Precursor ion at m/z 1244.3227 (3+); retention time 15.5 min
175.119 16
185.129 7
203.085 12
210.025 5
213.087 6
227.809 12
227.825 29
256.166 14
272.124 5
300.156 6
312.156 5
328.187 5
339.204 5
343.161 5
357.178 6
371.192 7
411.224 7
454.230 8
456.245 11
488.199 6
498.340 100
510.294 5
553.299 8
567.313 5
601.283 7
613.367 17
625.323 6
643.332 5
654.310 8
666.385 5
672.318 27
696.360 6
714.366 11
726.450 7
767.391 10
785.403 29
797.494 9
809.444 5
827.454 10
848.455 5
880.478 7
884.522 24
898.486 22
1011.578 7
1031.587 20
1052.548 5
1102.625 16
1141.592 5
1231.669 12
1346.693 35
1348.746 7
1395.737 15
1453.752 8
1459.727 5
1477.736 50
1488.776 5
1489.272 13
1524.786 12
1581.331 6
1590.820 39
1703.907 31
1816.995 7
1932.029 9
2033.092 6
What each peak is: 175.119 (y1); 328.187 (b3); 553.299 (b6-H2O); 666.385 (b7-H2O); 1231.669 (y23-NH3 2+); 1395.737 (y26 2+); 1488.776 (y28 2+); 1489.272 (y28 2+ M+1)
First choice: VDIAATLAADPDVVVIDDAFAGLDAKSTELVM(ox)SLLR
Confidence in the match: 60%
Lower-ranked matches: other (40%)
Precursor neutral mass: 3729.946 Da

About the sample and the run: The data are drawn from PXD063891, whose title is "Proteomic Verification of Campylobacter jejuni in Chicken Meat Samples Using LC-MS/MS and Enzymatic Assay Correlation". Bacterial colonies isolated from retail chicken meat, screened with a chromogenic hippuricase assay for Campylobacter jejuni, were analysed by shotgun proteomics to verify species identity. Isolates with both positive and negative enzymatic results were included. Sample conditions: material: bacterial colonies isolated from retail chicken meat; medium: selective agar, microaerobic, 37 °C; extract: whole-cell lysate, in-gel trypsin digest. Proteins were proteolysed with trypsin. Source instrument: Orbitrap Exploris 240.